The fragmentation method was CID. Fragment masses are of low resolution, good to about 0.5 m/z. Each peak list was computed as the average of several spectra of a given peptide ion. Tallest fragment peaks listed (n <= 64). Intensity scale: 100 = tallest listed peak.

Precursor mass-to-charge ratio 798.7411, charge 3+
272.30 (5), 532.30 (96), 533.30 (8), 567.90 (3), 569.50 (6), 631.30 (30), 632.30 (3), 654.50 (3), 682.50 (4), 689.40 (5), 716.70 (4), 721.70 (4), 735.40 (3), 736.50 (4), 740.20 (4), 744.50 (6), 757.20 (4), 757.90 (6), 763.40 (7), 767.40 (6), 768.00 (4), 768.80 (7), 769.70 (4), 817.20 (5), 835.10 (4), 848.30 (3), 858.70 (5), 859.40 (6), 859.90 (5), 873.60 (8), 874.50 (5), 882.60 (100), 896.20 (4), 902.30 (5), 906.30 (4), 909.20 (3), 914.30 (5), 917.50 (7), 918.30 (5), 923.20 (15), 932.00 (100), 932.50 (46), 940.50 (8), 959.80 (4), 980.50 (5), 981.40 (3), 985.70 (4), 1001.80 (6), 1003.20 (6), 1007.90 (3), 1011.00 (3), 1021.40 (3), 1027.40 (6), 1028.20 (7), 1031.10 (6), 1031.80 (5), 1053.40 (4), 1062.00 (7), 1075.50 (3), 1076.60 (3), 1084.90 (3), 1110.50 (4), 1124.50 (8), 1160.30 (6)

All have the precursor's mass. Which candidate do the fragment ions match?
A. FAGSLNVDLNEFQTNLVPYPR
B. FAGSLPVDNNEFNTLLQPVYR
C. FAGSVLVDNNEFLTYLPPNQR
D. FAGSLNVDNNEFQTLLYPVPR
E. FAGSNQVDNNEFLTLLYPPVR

It is A, FAGSLNVDLNEFQTNLVPYPR.

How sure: almost certain, 99%
Fragment assignments:
y(2) 272.30
y(4) 532.30
y(5) 631.30
y(6) 744.50
y(11)++ 682.50
b(7) 689.40
b(9) 917.50
b(16)++ 882.60
b(17)++ 932.00
b(17)-H2O++ 923.20
y(4) isotope 533.30
y(5) isotope 632.30